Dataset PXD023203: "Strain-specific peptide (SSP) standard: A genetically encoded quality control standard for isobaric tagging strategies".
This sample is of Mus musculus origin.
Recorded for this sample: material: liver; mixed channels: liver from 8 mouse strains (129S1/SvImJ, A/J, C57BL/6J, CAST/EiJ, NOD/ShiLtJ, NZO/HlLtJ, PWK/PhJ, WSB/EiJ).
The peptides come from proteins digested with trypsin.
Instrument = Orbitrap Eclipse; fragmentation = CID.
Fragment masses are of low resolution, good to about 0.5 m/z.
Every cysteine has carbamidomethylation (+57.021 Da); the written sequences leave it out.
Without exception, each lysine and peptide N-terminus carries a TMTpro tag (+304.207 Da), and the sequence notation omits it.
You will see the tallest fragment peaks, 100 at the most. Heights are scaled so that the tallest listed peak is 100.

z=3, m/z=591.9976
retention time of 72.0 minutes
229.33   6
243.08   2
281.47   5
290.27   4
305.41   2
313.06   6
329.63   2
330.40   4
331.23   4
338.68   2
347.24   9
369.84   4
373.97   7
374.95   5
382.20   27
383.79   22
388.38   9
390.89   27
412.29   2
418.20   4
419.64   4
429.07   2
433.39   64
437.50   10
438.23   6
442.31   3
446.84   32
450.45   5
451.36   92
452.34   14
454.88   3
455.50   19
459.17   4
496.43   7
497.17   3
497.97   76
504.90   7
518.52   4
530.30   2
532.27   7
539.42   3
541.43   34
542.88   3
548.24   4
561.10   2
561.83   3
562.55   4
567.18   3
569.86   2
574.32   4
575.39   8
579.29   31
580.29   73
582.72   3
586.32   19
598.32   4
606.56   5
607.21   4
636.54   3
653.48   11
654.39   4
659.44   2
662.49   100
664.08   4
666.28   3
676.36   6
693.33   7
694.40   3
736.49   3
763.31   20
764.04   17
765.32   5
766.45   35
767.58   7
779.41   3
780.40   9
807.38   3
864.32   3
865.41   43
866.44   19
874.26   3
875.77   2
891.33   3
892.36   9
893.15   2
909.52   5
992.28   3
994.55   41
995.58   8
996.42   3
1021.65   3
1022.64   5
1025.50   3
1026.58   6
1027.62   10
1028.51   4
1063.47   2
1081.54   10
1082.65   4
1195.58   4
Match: QFWVESNQK
Confidence: 99%
Molecular formula: C69[13C]14H126N16[15N]4O22
Error: +0.2 ppm
Intensity explained: 65%
Observed mass: 1772.971 Da
Residues the ladder does not order: Q1-F2
Explained peaks: 347.24 -> y3(2+) | 382.20 -> y4-17(2+) or y4-18(2+) | 383.79 -> b3(2+) | 390.89 -> y4(2+) | 451.36 -> y1 | 452.34 -> y1 13C | 455.50 -> y5(2+) | 497.97 -> b5(2+) | 504.90 -> y6(2+) | 541.43 -> b6(2+) | 579.29 -> y2 | 580.29 -> b2 | 586.32 -> precursor-18(3+) | 653.48 -> b8-18(2+) | 662.49 -> b8(2+) | 676.36 -> y3-17 | 693.33 -> y3 | 694.40 -> y3 13C | 766.45 -> b3 | 767.58 -> b3 13C | 780.40 -> y4 | 865.41 -> b4 | 866.44 -> b4 13C | 909.52 -> y5 | 994.55 -> b5 | 995.58 -> b5 13C | 1081.54 -> b6 | 1082.65 -> b6 13C | 1195.58 -> b7